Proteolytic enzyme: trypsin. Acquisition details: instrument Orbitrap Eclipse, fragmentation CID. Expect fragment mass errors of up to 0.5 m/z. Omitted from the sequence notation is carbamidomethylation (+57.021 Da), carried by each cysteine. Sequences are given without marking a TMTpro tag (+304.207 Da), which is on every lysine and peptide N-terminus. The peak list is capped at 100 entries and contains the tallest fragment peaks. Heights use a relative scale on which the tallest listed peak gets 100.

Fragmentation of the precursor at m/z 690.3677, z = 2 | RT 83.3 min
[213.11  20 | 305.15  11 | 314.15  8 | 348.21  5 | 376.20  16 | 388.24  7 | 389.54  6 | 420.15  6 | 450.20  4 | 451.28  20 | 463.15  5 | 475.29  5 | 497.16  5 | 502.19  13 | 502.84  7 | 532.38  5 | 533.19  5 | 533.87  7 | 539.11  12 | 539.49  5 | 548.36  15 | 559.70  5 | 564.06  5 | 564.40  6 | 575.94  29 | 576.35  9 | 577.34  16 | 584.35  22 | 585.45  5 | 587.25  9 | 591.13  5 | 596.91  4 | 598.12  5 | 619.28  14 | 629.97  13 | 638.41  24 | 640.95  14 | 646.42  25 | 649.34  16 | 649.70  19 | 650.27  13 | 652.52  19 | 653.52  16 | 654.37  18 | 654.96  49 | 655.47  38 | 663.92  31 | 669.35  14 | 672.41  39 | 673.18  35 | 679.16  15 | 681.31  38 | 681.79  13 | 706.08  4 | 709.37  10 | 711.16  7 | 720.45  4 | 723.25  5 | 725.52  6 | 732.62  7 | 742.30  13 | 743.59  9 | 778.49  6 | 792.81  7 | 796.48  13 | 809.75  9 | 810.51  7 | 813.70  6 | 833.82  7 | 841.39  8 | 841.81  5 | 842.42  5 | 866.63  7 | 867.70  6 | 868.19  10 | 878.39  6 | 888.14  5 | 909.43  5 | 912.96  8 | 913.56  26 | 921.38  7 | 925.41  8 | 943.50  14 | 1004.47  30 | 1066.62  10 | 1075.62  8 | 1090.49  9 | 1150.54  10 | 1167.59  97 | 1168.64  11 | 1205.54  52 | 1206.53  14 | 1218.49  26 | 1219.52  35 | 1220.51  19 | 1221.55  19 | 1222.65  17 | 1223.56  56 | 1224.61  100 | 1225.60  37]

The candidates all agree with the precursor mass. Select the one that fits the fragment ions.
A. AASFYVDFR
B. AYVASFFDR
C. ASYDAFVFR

Answer: B
Matched b and y ions per candidate: 7 for A, 13 for B and 5 for C.

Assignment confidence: 99%
Peak annotations:
a1	348.21
b1	376.20
y3-NH3	420.15
y8^2	502.84
b2	539.11
y4	584.35
y4 isotope	585.45
b3	638.41
y5-NH3	654.37
precursor-H2O^2	681.31
b4	709.37
y6	742.30
b5-H2O	778.49
b5	796.48
y7	841.39
b6-H2O	925.41
b6	943.50
y8	1004.47
b7	1090.49
b8	1205.54
b8 isotope	1206.53